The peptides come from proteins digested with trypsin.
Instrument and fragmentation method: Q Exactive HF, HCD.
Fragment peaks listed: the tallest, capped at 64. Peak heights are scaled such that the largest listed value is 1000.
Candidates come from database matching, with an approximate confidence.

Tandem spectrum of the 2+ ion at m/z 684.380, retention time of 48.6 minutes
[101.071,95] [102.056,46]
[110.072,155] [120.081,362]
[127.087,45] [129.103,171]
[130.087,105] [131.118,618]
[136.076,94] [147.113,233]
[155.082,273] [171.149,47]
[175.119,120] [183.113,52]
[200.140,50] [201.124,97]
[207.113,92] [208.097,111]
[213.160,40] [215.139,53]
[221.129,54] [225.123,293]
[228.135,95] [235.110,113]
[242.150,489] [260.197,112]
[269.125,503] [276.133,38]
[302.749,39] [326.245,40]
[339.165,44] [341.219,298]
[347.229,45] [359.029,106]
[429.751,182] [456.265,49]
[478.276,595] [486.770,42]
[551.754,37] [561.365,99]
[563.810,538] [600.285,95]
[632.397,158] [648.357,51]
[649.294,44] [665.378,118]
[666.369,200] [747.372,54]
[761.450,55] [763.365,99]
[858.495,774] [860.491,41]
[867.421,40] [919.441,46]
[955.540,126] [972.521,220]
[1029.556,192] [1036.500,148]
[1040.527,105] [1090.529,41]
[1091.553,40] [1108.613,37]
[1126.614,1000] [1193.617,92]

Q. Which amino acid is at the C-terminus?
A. It is lysine (K).

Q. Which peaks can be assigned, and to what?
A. imm. Q at 101.071; imm. E at 102.056; internal-PG-CO at 127.087; y1-H2O at 129.103; y1-NH3 at 130.087; y1 at 147.113; internal-PG at 155.082; internal-LS-H2O at 183.113; internal-LS at 201.124; internal-TL at 215.139; b2-NH3 at 225.123; b2 at 242.150; y2 at 260.197; internal-PGN at 269.125; y3 at 347.229; y8^2 at 429.751; y9^2 at 486.770; y5 at 561.365; y11^2 at 563.810; y6 at 632.397; y8 at 858.495; y10 at 1029.556; y11 at 1126.614

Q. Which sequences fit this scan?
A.
1. LQPGNPEATLSLK [0.99]

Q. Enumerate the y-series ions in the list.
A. y1, y2, y3, y5, y6, y8, y9, y10 and y11.

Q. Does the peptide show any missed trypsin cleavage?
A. The peptide contains none.

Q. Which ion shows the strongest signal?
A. That peak, m/z 1126.614, is y11: the last 11 residues (PGNPEATLSLK), charge 1+.

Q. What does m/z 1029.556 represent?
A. At m/z 1029.556 the ion is y10, which denotes the last 10 residues (GNPEATLSLK), charge 1+.